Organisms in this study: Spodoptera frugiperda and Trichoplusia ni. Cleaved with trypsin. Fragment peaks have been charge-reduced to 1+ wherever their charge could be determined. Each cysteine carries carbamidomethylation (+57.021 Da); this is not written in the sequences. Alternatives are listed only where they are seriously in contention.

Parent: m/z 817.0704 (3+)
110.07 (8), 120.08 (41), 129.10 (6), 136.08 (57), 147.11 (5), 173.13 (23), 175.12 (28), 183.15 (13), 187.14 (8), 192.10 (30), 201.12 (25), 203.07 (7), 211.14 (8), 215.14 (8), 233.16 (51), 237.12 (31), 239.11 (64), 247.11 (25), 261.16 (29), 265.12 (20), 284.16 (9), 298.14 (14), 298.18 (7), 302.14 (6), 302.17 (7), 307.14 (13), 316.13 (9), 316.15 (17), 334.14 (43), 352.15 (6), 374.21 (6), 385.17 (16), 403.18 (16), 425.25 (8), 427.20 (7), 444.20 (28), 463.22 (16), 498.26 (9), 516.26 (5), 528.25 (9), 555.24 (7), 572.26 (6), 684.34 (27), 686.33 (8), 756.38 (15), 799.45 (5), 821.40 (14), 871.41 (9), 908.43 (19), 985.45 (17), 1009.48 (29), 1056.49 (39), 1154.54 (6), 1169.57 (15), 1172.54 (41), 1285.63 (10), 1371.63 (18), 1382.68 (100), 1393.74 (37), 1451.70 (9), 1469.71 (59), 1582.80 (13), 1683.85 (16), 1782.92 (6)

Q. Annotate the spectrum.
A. 175.12 [y1+ +R], 427.20 [y3+ +HD], 528.25 [y4+ +T], 684.34 [y6+ +GV], 821.40 [y7+ +H], 908.43 [y8+ +S], 1009.48 [y9+ +T], 1172.54 [y10+ +Y], 1285.63 [y11+ +I], 1382.68 [y12+ +P], 1469.71 [y13+ +S], 1582.80 [y14+ +L], 1683.85 [y15+ +T], 1782.92 [y16+ +V], 265.12 [b2+ +YT], 352.15 [b3+ +S], 1154.54 [y10-H2O+], 1451.70 [y13-H2O+], 247.11 [b2-H2O+], 334.14 [b3-H2O+], 237.12 [a2+], 173.13 [internal SL-CO], 183.15 [internal PI-CO], 187.14 [internal TL-CO], 201.12 [internal SL], 203.07 [internal SD], 211.14 [internal PI], 215.14 [internal TL], 284.16 [internal TSL-H2O], 298.14 [internal LSD-H2O], 298.18 [internal LSP], 302.14 [internal SDV], 302.17 [internal TSL], 316.15 [internal LSD], 374.21 [internal PIY], 403.18 [internal SLSD], 110.07 [imm(H)], 136.08 [imm(Y)]

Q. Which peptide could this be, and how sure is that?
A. {"YTSLSDVTLSPIYTSHGVTHDR": "99%"}

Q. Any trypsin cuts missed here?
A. No site was missed.

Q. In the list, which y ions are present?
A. y1, y3, y4, y6, y7, y8, y9, y10, y11, y12, y13, y14, y15 and y16.

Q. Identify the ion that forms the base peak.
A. m/z 1382.68 represents y12+, namely the last 12 residues (PIYTSHGVTHDR), charge 1+.

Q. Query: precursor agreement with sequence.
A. The theoretical value, m/z 817.0713, yields a relative error of -1.1 ppm.